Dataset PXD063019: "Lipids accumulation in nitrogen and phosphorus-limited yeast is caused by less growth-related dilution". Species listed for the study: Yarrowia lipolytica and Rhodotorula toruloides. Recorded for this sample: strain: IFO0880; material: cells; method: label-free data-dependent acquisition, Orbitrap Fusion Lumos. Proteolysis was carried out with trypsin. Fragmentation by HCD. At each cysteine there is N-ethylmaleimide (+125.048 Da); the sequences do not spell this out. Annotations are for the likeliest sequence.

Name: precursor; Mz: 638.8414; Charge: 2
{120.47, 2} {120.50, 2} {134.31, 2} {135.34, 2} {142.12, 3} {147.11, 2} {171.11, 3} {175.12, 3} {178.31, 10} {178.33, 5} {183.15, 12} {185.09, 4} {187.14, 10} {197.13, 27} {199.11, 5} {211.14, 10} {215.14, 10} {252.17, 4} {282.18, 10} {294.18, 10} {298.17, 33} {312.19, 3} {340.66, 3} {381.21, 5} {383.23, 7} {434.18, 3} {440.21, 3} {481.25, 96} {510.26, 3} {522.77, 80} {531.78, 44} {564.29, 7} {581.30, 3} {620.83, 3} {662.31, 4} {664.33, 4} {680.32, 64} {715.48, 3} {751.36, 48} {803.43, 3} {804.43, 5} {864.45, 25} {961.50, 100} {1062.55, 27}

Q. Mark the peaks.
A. 147.11 (y1), 171.11 (int TP-CO), 183.15 (int PL-CO), 185.09 (int PS), 187.14 (a2), 197.13 (b2-H2O), 199.11 (int TP), 211.14 (int PL), 215.14 (b2), 282.18 (int PLA), 294.18 (int TPL-H2O), 298.17 (b3-H2O), 312.19 (int TPL), 340.66 (y6^2), 381.21 (y3), 383.23 (int TPLA), 481.25 (y9^2), 522.77 (y10-H2O^2), 531.78 (y10^2), 581.30 (int PLAPSD), 662.31 (y6-H2O), 680.32 (y6), 751.36 (y7), 864.45 (y8), 961.50 (y9), 1062.55 (y10)

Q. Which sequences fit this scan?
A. LTTPLAPSDFSK - 99%

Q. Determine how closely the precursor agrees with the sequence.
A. The theoretical m/z is 638.8428, which gives an error of -2.2 ppm.